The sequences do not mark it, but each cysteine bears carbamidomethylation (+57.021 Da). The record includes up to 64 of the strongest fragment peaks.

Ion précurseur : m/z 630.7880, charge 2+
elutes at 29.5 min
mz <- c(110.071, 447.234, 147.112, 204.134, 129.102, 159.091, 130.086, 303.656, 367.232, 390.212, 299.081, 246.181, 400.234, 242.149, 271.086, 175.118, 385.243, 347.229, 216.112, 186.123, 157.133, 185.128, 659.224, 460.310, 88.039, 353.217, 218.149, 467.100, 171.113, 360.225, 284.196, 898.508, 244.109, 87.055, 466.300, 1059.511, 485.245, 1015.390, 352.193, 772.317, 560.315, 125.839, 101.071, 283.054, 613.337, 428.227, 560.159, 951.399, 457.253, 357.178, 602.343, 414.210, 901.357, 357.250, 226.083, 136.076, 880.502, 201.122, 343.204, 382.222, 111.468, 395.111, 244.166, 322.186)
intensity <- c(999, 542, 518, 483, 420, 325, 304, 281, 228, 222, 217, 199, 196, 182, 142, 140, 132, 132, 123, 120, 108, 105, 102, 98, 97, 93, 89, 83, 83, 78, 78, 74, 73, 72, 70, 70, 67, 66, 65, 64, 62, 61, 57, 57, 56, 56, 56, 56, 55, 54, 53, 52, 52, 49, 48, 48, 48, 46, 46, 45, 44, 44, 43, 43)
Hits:
* HCN[Deamidated]M[Oxidation]VLENVK - 0.30
Measured neutral mass: 1259.561 Da
Fragment matches:
147.112	y1
246.181	y2
360.225	y3
602.343	y5
560.159	b4
659.224	b5
772.317	b6
901.357	b7
1015.390	b8
129.102	y1-H2O
130.086	y1-NH3
343.204	y3-NH3
1059.511	y9-CH4SO
395.111	b3-H2O
951.399	b8-CH4SO
357.178	int(LEN)
87.055	imm N
110.071	imm H

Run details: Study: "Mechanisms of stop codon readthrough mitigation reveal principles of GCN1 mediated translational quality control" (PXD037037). Organisms in this study: Caenorhabditis elegans and Homo sapiens. The digesting enzyme was trypsin. The measurements used Q Exactive HF as the mass spectrometer and HCD for fragmentation.